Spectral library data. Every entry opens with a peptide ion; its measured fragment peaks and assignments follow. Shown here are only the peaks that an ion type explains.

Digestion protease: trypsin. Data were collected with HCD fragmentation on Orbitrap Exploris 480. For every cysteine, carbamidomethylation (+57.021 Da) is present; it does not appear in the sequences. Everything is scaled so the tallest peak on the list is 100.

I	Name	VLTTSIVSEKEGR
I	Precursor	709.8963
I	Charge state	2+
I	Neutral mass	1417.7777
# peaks
(158.093 16%) = y1-NH3
(173.128 15%) = int(SI-CO)
(175.119 84%) = y1
(185.165 70%) = a2
(187.143 9%) = int(LT-CO)
(201.123 23%) = int(SI)
(213.160 49%) = b2
(215.137 8%) = int(LT)
(232.140 22%) = y2
(296.194 9%) = b3-H2O
(314.205 13%) = b3
(361.182 11%) = y3
(401.240 14%) = int(TSIV)
(484.277 19%) = b5-H2O
(489.281 14%) = y4
(502.768 11%) = y9++
(553.293 21%) = y10++
(603.821 44%) = y11++
(618.311 8%) = y5
(660.356 12%) = y12++
(705.352 67%) = y6
(804.420 100%) = y7
(917.506 31%) = y8
(1004.536 68%) = y9
(1105.588 48%) = y10
(1206.632 78%) = y11
$$$$
Conf.: 99%

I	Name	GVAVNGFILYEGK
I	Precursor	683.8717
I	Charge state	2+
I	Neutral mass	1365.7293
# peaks
(120.081 100%) = imm. F
(129.102 98%) = a2
(136.076 16%) = imm. Y
(157.097 95%) = b2
(204.133 28%) = y2
(228.134 91%) = b3
(561.311 38%) = y10-H2O++
(609.322 37%) = y5
(722.408 24%) = y6
(926.501 19%) = y8
(1040.536 37%) = y9
$$$$
Conf.: 99%